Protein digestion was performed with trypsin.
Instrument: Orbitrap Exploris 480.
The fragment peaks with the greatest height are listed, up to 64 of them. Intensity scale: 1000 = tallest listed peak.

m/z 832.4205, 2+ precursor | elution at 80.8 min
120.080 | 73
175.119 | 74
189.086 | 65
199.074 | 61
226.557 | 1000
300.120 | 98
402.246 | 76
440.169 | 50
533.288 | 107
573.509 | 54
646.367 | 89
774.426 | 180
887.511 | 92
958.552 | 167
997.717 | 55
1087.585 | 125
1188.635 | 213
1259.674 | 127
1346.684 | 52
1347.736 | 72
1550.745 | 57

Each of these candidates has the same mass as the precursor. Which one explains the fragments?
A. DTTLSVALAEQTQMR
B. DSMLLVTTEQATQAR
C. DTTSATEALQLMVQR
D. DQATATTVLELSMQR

The answer is C. Matched b and y fragment ions: 2 for A, 1 for B, 11 for C and 1 for D.

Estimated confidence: high
Assignments: y1 at 175.119, a2 at 189.086, b2-H2O at 199.074, b3-H2O at 300.120, y3 at 402.246, y4 at 533.288, y5 at 646.367, y6 at 774.426, y7 at 887.511, y8 at 958.552, y9 at 1087.585, y10 at 1188.635, y11 at 1259.674, y12 at 1346.684